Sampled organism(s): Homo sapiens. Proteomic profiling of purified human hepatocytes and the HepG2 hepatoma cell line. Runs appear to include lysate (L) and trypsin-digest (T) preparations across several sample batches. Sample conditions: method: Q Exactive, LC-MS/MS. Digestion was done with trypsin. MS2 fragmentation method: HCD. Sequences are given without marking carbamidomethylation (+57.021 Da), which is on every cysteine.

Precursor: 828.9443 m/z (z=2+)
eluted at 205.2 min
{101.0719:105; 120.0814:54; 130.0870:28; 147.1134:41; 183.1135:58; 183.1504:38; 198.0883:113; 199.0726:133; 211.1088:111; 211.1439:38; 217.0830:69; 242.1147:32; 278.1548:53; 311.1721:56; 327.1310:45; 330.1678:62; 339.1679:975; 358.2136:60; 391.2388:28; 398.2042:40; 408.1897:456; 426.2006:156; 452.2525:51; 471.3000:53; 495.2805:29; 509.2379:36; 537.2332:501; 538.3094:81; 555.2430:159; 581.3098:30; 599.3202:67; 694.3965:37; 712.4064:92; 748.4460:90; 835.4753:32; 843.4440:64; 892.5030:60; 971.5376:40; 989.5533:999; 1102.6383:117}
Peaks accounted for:
y9	989.5533
b3	339.1679
b5-H2O	537.2332
b4-H2O	408.1897
b5	555.2430
b4	426.2006
int(SE-H2O)	199.0726
y10	1102.6383
b2	211.1088
immonium Q	101.0719
y6	748.4460
y4	538.3094
int(SE)	217.0830
int(PGSPIF)	599.3202
int(SEI)	330.1678
int(PIF)	358.2136
y8	892.5030
a2	183.1135
a3	311.1721
immonium F	120.0814
y2	278.1548
int(PIFL)	471.3000
int(PGSPI)	452.2525
y1	147.1134
a4	398.2042
y9-H2O	971.5376
int(IP)	211.1439
int(IP-CO)	183.1504
y7	835.4753
int(PGS)	242.1147
y9++	495.2805
y1-NH3	130.0870
y3	391.2388
Rank 1: (-17.03)-QVQSEIPGSPIFLMK
Confidence: 99%
Modified residues: cyclisation to pyroglutamate on the N-terminus
Monoisotopic mass: 1655.8593 Da
Mass error: +8.9 ppm
Matched intensity: 92%
Bonds covered: 12 of 14
Organism: Homo sapiens
Neutral mass: 1655.874 Da